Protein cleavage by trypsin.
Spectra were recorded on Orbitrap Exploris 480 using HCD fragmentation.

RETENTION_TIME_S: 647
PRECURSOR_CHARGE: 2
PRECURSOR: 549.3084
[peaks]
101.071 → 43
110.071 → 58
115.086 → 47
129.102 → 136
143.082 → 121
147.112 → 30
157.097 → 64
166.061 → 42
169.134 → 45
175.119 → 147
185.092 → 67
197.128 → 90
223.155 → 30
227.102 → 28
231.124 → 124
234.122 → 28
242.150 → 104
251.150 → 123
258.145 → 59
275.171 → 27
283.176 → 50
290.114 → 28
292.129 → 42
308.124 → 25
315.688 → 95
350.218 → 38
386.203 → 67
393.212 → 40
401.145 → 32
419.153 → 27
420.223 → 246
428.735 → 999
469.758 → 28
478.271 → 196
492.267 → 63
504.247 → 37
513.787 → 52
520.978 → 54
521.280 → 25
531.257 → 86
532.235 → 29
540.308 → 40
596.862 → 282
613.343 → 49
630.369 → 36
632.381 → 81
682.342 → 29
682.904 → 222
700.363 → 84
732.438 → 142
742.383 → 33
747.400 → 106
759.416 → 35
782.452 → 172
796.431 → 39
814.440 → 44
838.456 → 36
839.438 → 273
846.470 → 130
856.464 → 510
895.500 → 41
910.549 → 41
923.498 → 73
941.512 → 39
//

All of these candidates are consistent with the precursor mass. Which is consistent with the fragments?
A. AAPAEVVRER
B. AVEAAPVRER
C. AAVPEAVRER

AAVPEAVRER, labeled C.

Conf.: 0.99
Ion assignments: {"115.086": "a2", "143.082": "b2", "169.134": "internal-VP-28", "175.119": "y1", "197.128": "internal-VP", "227.102": "internal-PE", "242.150": "b3", "315.688": "y5^2", "420.223": "y7-17^2", "428.735": "y7^2", "469.758": "y8-17^2", "478.271": "y8^2", "513.787": "y9^2", "540.308": "p-18^2", "613.343": "y5-17", "630.369": "y5", "742.383": "y6-17", "759.416": "y6", "838.456": "y7-18", "839.438": "y7-17", "856.464": "y7", "895.500": "a9", "923.498": "b9"}